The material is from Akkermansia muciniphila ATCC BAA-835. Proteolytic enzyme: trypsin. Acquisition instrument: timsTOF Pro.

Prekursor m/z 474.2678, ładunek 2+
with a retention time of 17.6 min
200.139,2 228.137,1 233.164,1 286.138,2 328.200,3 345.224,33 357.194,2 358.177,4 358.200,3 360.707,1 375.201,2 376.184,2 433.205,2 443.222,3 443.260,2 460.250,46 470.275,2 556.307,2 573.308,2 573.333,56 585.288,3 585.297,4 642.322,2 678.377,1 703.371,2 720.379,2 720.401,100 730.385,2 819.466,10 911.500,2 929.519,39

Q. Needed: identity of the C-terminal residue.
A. Residue: arginine (R).

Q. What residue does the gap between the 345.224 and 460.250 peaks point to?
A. Observed 115.026, residue mass 115.027, matched to aspartate (D).

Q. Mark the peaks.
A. 345.224 y3 +GLR | 460.250 y4 +D | 573.333 y5 +L | 720.401 y6 +F | 360.707 y6(2+) | 819.466 y7 +V | 228.137 b2 +QV | 375.201 b3 +F | 328.200 y3-NH3 | 443.222 y4-NH3 | 556.307 y5-NH3 | 703.371 y6-NH3 | 357.194 b3-H2O | 358.177 b3-NH3 | 470.275 b4-H2O | 585.297 b5-H2O | 642.322 b6-H2O | 200.139 a2 | 286.138 int(LDG) | 376.184 int(FLD) | 433.205 int(FLDG)

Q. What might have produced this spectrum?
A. QVFLDGLR
Match probability: 99%

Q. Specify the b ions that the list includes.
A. b2 and b3.

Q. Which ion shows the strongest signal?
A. The m/z 720.401 peak is y6, meaning the last 6 residues (FLDGLR), charge 1+.